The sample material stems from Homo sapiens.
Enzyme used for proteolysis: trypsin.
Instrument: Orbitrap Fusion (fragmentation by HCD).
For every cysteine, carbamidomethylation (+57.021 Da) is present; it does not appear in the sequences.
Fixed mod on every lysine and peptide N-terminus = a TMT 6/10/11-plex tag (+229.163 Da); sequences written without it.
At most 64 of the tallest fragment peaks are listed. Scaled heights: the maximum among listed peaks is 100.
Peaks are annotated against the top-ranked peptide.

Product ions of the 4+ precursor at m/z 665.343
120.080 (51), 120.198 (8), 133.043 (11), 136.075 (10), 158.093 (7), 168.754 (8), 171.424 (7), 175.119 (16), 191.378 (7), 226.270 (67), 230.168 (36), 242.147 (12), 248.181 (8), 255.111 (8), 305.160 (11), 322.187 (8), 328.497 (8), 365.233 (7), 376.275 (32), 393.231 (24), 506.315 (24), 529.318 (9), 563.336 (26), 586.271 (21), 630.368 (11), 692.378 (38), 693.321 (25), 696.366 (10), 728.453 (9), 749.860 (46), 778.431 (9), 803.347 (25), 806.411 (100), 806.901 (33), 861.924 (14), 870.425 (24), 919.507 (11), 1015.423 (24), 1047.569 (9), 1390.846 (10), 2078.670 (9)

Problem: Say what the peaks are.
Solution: y1 at 175.119 | y2 at 322.187 | y6 at 803.347 | y8 at 1015.423 | y9^2+ at 586.271 | y11^2+ at 693.321 | y12^2+ at 749.860 | y14^2+ at 870.425 | b1 at 393.231 | b2 at 506.315 | b3 at 563.336 | b4 at 692.378 | b5 at 806.411 | b6 at 919.507 | b7 at 1047.569 | y1-NH3 at 158.093 | y2-NH3 at 305.160 | y14-NH3^2+ at 861.924 | a1 at 365.233 | a5 at 778.431 | internal-LQ at 242.147 | F immonium at 120.080 | C(cam) immonium at 133.043 | Y immonium at 136.075 | whole tag at 230.168

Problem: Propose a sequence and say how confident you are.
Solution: {"YIGENLQLLVDRPDGTYCFR": 0.99}

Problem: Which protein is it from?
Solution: 60S ribosome subunit biogenesis protein NIP7 homolog (NIP7, Q9Y221), residues 19 to 38.

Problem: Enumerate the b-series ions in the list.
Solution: b1, b2, b3, b4, b5, b6 and b7.

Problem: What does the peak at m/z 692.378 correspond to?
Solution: At m/z 692.378: b4, corresponding to the first 4 residues (YIGE), charge 1+.

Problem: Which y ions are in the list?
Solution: y1, y2, y6, y8, y9, y11, y12 and y14.